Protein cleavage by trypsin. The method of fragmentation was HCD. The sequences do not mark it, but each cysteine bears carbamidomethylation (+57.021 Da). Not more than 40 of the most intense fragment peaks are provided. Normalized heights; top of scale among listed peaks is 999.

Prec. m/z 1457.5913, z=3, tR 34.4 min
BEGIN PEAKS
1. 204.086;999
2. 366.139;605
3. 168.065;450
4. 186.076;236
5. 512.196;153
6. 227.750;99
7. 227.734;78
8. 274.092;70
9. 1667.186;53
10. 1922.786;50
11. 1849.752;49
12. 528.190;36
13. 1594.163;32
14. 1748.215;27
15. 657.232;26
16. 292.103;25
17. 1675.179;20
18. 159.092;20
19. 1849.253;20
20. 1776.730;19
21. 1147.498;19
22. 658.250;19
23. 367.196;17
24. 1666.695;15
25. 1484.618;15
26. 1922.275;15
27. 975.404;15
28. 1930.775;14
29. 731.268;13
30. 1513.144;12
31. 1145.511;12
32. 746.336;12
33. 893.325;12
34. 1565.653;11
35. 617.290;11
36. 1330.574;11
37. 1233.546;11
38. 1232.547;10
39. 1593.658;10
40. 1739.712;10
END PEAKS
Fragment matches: none made
First choice: not identified